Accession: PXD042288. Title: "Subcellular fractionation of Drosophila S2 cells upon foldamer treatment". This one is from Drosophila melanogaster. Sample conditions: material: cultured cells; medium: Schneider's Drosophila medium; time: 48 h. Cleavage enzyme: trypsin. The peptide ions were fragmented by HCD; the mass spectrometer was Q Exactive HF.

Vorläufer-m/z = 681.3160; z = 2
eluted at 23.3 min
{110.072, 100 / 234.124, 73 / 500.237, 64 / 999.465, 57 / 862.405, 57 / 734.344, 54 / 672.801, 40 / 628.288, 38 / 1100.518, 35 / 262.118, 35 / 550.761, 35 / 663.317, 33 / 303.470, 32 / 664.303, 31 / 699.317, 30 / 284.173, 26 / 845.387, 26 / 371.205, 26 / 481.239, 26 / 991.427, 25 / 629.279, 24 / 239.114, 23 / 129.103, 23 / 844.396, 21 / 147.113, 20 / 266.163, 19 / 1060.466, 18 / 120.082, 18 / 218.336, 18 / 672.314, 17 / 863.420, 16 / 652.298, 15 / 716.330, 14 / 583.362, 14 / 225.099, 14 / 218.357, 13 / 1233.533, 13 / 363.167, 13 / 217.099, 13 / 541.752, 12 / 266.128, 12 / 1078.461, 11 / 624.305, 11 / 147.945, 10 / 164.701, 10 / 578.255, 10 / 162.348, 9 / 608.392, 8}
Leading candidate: NFTHQAYESHK
Chance of being right: 0.99
Modifications: none
Chemical formula: C60H84N18O19
Calculated mass: 1360.6160 Da
Precursor mass error: +1.1 ppm
Matched intensity: 72%
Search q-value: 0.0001
Source protein: Hydroxylysine kinase (Hykk, Q8SY12)
Location: 212-222
Species: Drosophila melanogaster
Order not fixed by the main ion series: N1-F2, Y7-E8
Matched peaks:
m/z 110.07: immonium H
m/z 120.08: immonium F
m/z 129.10: y1-H2O
m/z 147.11: y1
m/z 225.10: internal SH
m/z 234.12: a2
m/z 239.11: internal TH
m/z 262.12: b2
m/z 266.16: y2-H2O
m/z 284.17: y2
m/z 363.17: b3
m/z 371.21: y3
m/z 541.75: y9-H2O 2+
m/z 550.76: y9 2+
m/z 628.29: b5
m/z 663.32: y5
m/z 672.31: precursor-H2O 2+
m/z 672.80: precursor-NH3 2+
m/z 699.32: b6
m/z 716.33: y6-H2O
m/z 734.34: y6
m/z 844.40: y7-H2O
m/z 845.39: y7-NH3
m/z 862.41: y7
m/z 991.43: b8
m/z 999.47: y8
m/z 1060.47: b9-H2O
m/z 1078.46: b9
m/z 1100.52: y9